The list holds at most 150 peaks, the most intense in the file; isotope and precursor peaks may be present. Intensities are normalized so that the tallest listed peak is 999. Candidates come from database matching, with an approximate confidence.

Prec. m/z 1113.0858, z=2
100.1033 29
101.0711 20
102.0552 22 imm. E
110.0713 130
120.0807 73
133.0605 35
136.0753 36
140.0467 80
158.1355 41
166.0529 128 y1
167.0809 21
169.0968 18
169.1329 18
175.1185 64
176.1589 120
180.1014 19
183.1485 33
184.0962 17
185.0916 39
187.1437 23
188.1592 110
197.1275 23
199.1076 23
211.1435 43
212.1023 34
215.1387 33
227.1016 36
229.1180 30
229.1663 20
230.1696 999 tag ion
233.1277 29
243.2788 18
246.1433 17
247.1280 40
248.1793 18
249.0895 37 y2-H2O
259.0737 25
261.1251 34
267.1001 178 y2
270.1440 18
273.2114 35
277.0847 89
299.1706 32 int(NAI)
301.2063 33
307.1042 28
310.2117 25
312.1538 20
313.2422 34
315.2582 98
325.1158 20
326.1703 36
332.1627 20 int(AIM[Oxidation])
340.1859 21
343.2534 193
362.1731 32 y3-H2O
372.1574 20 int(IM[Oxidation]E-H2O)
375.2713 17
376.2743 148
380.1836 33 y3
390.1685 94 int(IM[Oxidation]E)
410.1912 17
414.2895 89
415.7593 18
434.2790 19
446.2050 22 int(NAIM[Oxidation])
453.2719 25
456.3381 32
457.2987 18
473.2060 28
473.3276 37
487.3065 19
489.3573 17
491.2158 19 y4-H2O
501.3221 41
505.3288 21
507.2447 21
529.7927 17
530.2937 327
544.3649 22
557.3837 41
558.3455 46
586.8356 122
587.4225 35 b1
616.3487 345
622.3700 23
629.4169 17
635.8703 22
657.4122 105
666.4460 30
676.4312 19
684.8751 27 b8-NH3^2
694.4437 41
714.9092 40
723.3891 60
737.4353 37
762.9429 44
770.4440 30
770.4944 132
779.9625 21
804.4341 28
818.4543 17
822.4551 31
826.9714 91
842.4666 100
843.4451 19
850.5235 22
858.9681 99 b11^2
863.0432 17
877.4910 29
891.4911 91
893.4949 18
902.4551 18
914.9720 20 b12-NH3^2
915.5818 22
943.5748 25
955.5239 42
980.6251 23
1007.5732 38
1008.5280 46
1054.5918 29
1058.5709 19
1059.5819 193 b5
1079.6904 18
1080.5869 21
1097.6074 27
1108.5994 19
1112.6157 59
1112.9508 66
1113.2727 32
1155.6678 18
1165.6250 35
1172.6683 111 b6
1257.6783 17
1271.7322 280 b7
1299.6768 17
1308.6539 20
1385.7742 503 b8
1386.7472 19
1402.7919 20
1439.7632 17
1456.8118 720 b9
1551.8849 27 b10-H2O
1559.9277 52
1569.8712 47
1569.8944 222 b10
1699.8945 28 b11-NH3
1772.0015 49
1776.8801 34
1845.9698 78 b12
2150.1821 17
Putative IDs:
  [TMT6plex]-K[TMT6plex]NENDIVNAIM[Oxidation]ELTM[Oxidation] [firm, 99%]
Bond coverage: 11 of 14
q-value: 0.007
Source protein: NAC-A/B domain-containing protein (NEMVEDRAFT_v1g240229, A7RRQ8)
Position in protein: 189-203
Species: Nematostella vectensis
Observed mass: 2224.157 Da
Residues whose order the peaks leave open: N2-D5

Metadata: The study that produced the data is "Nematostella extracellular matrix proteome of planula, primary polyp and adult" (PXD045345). Organism: Nematostella vectensis. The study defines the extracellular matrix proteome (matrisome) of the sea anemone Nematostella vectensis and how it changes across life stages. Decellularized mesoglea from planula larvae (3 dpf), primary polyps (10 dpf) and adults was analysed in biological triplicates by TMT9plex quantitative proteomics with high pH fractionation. Recorded for this sample: material: decellularized mesoglea (extracellular matrix). Proteolysis: trypsin. Measurements were performed with Q Exactive as the instrument.